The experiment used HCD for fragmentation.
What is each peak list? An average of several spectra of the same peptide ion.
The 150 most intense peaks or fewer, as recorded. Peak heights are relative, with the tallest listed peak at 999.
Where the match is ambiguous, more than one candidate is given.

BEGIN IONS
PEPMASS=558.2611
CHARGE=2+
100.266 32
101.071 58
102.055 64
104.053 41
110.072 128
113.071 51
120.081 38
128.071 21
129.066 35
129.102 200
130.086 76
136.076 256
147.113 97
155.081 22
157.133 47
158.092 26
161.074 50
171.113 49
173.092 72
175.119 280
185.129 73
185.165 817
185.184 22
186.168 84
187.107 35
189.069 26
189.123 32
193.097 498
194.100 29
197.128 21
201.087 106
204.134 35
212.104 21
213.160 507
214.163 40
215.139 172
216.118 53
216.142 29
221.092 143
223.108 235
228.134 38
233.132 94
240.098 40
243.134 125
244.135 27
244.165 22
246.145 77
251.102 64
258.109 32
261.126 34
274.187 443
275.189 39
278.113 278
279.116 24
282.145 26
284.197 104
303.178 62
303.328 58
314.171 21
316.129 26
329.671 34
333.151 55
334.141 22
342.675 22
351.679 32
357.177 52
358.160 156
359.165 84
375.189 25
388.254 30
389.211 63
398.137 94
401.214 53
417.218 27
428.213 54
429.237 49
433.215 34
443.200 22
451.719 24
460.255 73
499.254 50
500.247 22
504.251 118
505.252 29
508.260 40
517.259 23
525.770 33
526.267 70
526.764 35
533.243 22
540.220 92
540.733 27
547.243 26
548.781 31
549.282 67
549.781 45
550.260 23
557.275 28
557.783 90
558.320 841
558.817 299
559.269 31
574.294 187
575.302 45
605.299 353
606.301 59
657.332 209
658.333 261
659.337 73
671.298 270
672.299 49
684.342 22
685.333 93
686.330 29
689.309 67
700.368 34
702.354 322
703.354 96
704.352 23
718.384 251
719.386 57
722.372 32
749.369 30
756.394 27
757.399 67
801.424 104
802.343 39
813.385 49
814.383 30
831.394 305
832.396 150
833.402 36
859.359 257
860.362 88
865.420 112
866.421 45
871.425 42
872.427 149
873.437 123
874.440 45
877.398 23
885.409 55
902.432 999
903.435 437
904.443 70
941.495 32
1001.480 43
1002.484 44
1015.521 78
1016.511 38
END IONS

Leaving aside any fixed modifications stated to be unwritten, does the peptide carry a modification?
Yes, modified as follows: oxidation on M3.

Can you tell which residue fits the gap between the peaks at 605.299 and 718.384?
For a gap of 113.085, the match is leucine or isoleucine (L/I), with residue mass 113.084.

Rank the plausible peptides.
{"SYM[+15.9949]ITSNGAR": "99%"}

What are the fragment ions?
175.12 y1 +R; 303.18 y3 +GA; 417.22 y4 +N; 504.25 y5 +S; 605.30 y6 +T; 718.38 y7 +I; 865.42 y8 +M[+15.9949]; 433.22 y8^2; 251.10 b2 +SY; 398.14 b3 +M[+15.9949]; 158.09 y1-17; 700.37 y7-18; 801.42 y8-64; 401.21 y8-64^2; 334.14 b3-64; 877.40 b9-64; 223.11 a2; 526.27 precursor-64^2; 104.05 immonium M; 136.08 immonium Y; 505.25 y5 13C; 526.76 precursor-64^2 13C; 606.30 y6 13C; 719.39 y7 13C; 866.42 y8 13C

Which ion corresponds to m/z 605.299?
m/z 605.299 is assigned as y6, that is, the last 6 residues (TSNGAR), charge 1+.

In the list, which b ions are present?
b2 and b3.

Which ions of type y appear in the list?
y1, y3, y4, y5, y6, y7 and y8.

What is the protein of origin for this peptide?
Pyridoxal phosphate phosphatase YigL (yigL, P27848), residues 60 to 69.